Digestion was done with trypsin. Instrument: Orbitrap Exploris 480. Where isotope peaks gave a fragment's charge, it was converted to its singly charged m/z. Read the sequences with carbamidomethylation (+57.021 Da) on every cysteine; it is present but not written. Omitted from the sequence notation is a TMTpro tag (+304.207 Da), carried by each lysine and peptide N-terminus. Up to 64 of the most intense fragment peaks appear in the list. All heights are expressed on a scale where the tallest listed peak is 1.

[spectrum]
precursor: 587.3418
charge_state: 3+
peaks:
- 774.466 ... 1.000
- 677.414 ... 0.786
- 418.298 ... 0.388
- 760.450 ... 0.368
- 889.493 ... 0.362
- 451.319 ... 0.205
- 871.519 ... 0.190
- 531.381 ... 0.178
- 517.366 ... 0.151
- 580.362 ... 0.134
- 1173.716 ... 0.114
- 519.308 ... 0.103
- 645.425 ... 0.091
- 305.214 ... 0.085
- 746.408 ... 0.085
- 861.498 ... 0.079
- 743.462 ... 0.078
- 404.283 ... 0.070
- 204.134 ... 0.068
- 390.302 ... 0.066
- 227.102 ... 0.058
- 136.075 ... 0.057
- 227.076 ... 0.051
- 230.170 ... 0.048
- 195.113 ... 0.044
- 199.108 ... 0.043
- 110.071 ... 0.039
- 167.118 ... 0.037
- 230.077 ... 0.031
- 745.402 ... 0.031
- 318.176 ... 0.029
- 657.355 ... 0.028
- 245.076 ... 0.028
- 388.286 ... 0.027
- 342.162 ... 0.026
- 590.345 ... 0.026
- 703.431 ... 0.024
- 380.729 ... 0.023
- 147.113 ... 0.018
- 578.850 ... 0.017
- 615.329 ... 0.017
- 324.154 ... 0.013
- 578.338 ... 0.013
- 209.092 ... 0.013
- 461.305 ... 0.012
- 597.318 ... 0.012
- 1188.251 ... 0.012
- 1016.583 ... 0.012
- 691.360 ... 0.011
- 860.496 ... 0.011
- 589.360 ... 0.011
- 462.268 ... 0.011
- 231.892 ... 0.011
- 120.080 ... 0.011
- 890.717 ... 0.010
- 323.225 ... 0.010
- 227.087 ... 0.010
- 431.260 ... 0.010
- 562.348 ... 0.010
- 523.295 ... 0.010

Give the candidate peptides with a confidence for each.
LINDEPPPEK
Confidence: 99%
Runners-up: nothing close

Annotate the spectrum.
451.319: y1, 580.362: y2, 677.414: y3, 774.466: y4, 871.519: y5, 418.298: b1, 531.381: b2, 645.425: b3, 760.450: b4, 889.493: b5, 562.348: y2-18, 390.302: a1, 861.498: a5, 167.118: internal PP-28, 195.113: internal PP, 199.108: internal EP-28, 209.092: internal EP-18, 227.102: internal EP, 230.077: internal ND, 245.076: internal DE, 324.154: internal EPP, 305.214: tag ion

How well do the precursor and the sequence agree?
The mass error is +1.3 ppm, as the calculated m/z is 587.3410.

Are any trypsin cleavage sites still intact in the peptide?
The peptide contains none.

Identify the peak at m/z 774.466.
The ion y4 accounts for m/z 774.466: the last 4 residues (PPEK), charge 1+.